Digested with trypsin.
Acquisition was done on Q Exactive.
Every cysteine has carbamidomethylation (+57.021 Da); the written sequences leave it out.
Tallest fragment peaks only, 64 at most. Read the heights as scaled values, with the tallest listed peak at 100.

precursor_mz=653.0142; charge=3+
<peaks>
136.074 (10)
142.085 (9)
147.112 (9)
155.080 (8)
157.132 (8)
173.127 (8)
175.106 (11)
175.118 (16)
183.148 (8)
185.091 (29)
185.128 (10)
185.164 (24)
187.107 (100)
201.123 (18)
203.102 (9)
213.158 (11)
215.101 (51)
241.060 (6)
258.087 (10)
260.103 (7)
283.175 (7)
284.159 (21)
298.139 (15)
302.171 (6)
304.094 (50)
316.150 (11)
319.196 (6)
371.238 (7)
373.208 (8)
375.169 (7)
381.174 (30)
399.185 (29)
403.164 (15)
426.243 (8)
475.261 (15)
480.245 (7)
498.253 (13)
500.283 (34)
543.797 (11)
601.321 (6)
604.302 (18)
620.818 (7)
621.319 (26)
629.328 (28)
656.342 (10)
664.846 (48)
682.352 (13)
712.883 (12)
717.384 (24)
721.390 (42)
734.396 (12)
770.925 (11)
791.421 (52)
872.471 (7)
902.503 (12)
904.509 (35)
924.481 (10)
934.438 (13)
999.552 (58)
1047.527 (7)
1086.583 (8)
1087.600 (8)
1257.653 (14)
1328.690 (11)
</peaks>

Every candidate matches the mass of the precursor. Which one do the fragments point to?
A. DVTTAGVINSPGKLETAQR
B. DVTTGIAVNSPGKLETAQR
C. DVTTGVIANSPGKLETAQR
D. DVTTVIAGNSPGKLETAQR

DVTTVIAGNSPGKLETAQR, listed as D. Counting the matched b and y ions gives 12 for A, 12 for B, 12 for C and 17 for D.

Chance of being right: 99%
Explained peaks: 175.12 -> y1+, 475.26 -> y4+, 604.30 -> y5+, 717.38 -> y6+, 902.50 -> y8+, 999.55 -> y9+, 500.28 -> y9++, 1086.58 -> y10+, 543.80 -> y10++, 1257.65 -> y12+, 629.33 -> y12++, 1328.69 -> y13+, 664.85 -> y13++, 721.39 -> y14++, 770.93 -> y15++, 215.10 -> b2+, 316.15 -> b3+, 620.82 -> y12-NH3++, 656.34 -> y13-NH3++, 712.88 -> y14-NH3++, 298.14 -> b3-H2O+, 399.19 -> b4-H2O+, 498.25 -> b5-H2O+, 187.11 -> a2+, 155.08 -> internal-PG, 157.13 -> internal-IA-CO, 173.13 -> internal-VT-CO, 175.11 -> internal-TT-CO, 185.09 -> internal-SP, 185.13 -> internal-IA, 185.16 -> internal-VI-CO, 201.12 -> internal-VT, 203.10 -> internal-TT, 213.16 -> internal-VI, 283.18 -> internal-PGK, 284.16 -> internal-VTT-H2O, 302.17 -> internal-VTT
Probably mixed in: DGMVIGLGTGSTAK, charge 2, m/z 653.84; its peaks: 147.11 -> y1+, 304.09 -> b3+, 319.20 -> y3+, 403.16 -> b4+, 621.32 -> y7+, 791.42 -> y9+, 904.51 -> y10+